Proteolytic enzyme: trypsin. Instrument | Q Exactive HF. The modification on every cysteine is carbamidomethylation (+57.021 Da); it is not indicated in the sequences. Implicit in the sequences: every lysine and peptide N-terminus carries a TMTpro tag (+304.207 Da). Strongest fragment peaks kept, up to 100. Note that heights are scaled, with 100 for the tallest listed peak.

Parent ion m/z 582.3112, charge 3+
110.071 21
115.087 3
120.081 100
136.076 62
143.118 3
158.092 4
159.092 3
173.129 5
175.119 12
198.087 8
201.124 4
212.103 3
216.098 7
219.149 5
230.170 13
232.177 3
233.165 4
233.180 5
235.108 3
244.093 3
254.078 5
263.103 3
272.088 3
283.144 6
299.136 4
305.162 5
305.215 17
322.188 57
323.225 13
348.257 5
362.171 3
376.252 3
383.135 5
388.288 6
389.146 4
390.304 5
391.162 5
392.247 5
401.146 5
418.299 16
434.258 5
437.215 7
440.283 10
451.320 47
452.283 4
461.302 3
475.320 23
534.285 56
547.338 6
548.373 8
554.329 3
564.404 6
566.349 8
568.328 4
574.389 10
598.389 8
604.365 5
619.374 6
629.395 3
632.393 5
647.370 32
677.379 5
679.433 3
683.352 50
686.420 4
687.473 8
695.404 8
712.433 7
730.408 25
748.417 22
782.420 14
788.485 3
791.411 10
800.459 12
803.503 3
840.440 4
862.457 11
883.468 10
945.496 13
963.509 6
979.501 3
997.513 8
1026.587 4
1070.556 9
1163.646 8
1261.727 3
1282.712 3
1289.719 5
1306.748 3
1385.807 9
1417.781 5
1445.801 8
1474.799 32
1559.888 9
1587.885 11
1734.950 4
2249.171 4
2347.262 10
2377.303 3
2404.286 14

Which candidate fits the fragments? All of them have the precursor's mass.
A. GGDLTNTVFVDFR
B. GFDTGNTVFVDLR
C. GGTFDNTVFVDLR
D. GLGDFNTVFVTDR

GGDLTNTVFVDFR, option A. b and y ions matched to peaks: 12 for A, 2 for B, 2 for C and 3 for D.

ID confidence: confident
Fragment matches: 120.081 (imm F), 158.092 (y1-17), 173.129 (internal-TV-28), 175.119 (y1), 198.087 (internal-TN-18), 201.124 (internal-TV), 216.098 (internal-TN), 235.108 (internal-DF-28), 263.103 (internal-DF), 305.162 (y2-17), 305.215 (whole tag), 322.188 (y2), 362.171 (internal-FVD), 437.215 (y3), 534.285 (b3), 619.374 (a4), 647.370 (b4), 683.352 (y5), 730.408 (b5-18), 748.417 (b5), 782.420 (y6), 862.457 (b6), 883.468 (y7), 945.496 (b7-18), 963.509 (b7), 979.501 (y8-18), 997.513 (y8)